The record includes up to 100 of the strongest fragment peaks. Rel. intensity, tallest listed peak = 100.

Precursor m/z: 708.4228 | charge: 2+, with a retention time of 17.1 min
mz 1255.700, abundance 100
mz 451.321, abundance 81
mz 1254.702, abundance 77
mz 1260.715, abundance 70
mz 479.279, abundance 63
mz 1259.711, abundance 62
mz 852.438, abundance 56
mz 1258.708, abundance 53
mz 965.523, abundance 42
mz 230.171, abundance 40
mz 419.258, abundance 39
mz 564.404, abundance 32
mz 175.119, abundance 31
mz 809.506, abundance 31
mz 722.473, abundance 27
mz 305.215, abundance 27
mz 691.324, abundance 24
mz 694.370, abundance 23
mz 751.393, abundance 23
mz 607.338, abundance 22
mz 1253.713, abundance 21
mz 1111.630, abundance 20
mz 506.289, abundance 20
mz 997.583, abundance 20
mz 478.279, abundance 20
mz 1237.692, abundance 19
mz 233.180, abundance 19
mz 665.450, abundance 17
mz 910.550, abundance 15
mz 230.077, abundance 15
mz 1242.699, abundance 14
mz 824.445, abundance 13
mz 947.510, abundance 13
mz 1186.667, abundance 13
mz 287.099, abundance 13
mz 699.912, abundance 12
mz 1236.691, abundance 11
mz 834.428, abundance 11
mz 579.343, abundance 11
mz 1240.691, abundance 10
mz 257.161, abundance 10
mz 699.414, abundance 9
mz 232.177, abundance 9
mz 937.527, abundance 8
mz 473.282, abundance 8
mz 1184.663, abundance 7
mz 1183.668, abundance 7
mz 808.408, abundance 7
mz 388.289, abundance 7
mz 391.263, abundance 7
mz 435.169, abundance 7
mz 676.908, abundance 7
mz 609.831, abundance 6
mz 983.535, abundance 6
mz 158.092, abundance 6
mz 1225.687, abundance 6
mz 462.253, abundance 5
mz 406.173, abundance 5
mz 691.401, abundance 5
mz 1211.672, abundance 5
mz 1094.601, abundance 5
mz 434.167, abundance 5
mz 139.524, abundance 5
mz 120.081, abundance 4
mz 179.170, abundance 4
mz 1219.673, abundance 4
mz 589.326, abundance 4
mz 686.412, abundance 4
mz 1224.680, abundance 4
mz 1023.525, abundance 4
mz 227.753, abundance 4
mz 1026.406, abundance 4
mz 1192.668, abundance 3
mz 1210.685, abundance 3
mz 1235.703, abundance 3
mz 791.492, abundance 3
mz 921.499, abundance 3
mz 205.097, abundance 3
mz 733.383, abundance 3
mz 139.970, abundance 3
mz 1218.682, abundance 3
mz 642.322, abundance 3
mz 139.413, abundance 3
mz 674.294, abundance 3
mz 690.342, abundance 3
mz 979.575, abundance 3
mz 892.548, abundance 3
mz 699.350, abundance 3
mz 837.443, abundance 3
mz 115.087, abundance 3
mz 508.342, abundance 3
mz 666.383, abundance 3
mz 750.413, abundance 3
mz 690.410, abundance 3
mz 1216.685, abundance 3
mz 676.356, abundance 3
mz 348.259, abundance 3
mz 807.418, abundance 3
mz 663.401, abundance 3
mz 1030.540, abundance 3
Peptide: (+304.21)-NSTSGTIK(+304.21) (0.99)
Molecular formula: C48[13C]14H108N12[15N]4O20
Calculated monoisotopic mass: 1414.8277 Da
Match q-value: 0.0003
From protein: Nucleolus and neural progenitor protein (NEPRO, Q6NW34)
Position in protein: 546-553
Order taken from the database: none
Ions assigned: 451.321 is y1, 564.404 is y2, 665.450 is y3, 722.473 is y4, 809.506 is y5, 910.550 is y6, 997.583 is y7, 419.258 is b1, 506.289 is b2, 607.338 is b3, 694.370 is b4, 751.393 is b5, 852.438 is b6, 965.523 is b7, 791.492 is y5-H2O, 892.548 is y6-H2O, 979.575 is y7-H2O, 589.326 is b3-H2O, 676.356 is b4-H2O, 733.383 is b5-H2O, 834.428 is b6-H2O, 947.510 is b7-H2O, 391.263 is a1, 579.343 is a3, 824.445 is a6, 937.527 is a7, 699.414 is prec-H2O++, 699.912 is prec-NH3++, 305.215 is whole tag

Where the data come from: Sample organism: Homo sapiens. Sample conditions: material: cells. The proteins were cleaved with trypsin. Fragmentation technique: HCD.